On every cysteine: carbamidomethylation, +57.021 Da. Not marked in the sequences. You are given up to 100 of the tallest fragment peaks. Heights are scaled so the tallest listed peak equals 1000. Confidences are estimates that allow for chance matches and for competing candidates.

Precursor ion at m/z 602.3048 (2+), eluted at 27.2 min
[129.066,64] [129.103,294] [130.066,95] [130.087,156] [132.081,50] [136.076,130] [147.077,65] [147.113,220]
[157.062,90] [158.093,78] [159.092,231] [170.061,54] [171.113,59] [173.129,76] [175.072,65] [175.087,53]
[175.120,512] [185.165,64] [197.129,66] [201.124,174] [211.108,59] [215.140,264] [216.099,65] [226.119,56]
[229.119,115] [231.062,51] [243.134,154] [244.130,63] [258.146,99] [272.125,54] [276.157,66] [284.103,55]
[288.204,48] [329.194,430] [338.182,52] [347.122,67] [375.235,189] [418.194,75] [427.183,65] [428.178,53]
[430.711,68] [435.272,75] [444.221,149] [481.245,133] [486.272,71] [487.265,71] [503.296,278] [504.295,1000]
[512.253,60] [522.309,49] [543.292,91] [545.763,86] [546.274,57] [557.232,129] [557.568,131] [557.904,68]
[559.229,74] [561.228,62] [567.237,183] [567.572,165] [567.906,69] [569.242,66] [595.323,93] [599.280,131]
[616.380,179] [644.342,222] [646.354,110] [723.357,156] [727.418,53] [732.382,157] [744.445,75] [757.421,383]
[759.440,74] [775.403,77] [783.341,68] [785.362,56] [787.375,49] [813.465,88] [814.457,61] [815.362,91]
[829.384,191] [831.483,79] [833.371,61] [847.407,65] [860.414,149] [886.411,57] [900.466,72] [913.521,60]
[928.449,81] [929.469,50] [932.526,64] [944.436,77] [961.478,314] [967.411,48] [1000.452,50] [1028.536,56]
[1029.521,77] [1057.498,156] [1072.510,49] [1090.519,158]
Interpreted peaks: 147.113 [y_1 +K], 276.157 [y_2 +E], 646.354 [y_5 +RDV], 775.403 [y_6 +E], 961.478 [y_7 +W], 481.245 [y_7^2], 1090.519 [y_8 +Q[Deamidated]], 545.763 [y_8^2], 243.134 [b_2 +IQ[Deamidated]], 829.384 [b_6], 928.449 [b_7 +V], 1057.498 [b_8 +E], 129.103 [y_1-H2O], 130.087 [y_1-NH3], 258.146 [y_2-H2O], 1072.510 [y_8-H2O], 215.140 [a_2], 900.466 [a_7], 159.092 [Imm-W]
Ranking:
- IQ[Deamidated]WERDVEK | confident, 99%
Modified residues: deamidation on Q2; Precursor mass error: +1.6 ppm; Source protein: Phakinin (BFSP2, Q13515); Position in protein: 277-285; Protein's organism: Homo sapiens

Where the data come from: Derived from Homo sapiens. The study quantifies dehydroalanine and dehydrobutyrine modifications on human lens proteins as a function of donor age and age-related nuclear cataract. Lenses from donors of different age groups, with or without cataract, were dissected into regions and fractionated by solubility before label-free proteomics. The sample: material: lens fiber cells; extract: urea-soluble fraction. The digest was prepared with trypsin. Run on Q Exactive, fragmented with HCD.